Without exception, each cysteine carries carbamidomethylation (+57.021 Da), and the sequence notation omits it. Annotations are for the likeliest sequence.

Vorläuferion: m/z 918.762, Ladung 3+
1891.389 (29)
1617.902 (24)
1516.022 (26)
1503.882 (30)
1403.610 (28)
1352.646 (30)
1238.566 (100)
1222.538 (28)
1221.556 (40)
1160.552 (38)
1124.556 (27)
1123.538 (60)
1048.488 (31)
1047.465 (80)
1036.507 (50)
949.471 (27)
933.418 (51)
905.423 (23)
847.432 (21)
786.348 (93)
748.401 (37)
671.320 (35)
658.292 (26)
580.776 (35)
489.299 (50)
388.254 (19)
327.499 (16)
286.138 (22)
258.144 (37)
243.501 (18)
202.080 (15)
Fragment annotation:
202.080 int SN
258.144 y2-NH3+
286.138 int LGD
388.254 y3+
489.299 y4+
671.320 b6+
748.401 y6+
786.348 b7+
905.423 a8+
933.418 b8+
949.471 y8+
1036.507 y9+
1047.465 b9+
1123.538 y10+
1160.552 b10+
1238.566 y11+
ID: LLE(me)DGEDFNLGDALDSSNSMQTIQK
Match confidence: outside chance
Other contenders: LLEDGE(me)DFNLGDALDSSNSMQTIQK - outside chance; LLED(me)GEDFNLGDALDSSNSMQTIQK - outside chance; LLEDGED(me)FNLGDALDSSNSMQTIQK - outside chance
Protein: Keratin, type I cytoskeletal 18 (KRT18, P05783)
Location: 383-407
Measured neutral mass: 2753.264 Da

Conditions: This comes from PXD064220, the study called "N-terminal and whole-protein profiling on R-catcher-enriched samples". Organism of origin: Homo sapiens. Recorded for this sample: material: cell line lysate, R-catcher-enriched proteins; treatment: R-catcher pull-down (N-terminal arginylation binder); extract: whole-protein tryptic digest, high-pH RPLC fractionated; fraction: high-pH fraction 12. Digestion protease: trypsin. The mass spectrometer used was Q Exactive, with HCD as the fragmentation method.